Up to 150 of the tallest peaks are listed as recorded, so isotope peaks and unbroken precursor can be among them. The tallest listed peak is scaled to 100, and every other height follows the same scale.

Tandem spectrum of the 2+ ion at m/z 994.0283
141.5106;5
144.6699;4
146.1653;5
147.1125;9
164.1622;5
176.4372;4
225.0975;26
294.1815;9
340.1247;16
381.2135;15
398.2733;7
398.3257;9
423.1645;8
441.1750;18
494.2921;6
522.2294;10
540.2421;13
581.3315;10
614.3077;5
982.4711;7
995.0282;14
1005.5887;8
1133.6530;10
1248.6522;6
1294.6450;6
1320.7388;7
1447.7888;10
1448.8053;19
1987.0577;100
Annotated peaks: y1 = 147.1125, y2 = 294.1815, y3 = 381.2135, y4 = 494.2921, y5 = 581.3315, y9 = 1005.5887, y10 = 1133.6530, y13 = 1447.7888, b2 = 225.0975, b3 = 340.1247, b4 = 441.1750, b5 = 540.2421, b9 = 982.4711, b4-H2O = 423.1645, b5-H2O = 522.2294, p = 1987.0577
Match: SHDTVKADQPLTLSLSFK
Conf.: 99%
PTMs: none
Chemical formula: C88H143N23O29
Calculated monoisotopic mass: 1986.0422 Da
Cleavages seen: 11 of 17
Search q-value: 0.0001
Protein match: Uncharacterized protein (NVIE_027190, A0A060HKF5)
Residues: 20-37
Precursor neutral mass: 1986.042 Da
Order taken from the database: S1-H2, K6-D8, P10-L13

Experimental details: Sample origin: Nitrososphaera viennensis EN76. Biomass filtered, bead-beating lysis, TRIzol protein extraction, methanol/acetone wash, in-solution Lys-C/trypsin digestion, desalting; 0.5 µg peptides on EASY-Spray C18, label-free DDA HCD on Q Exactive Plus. The peptides come from proteins digested with trypsin. MS/MS acquired on Q Exactive Plus. Peaks come from MaxQuant's processed lists, in which most multiply charged fragments are given as 1+.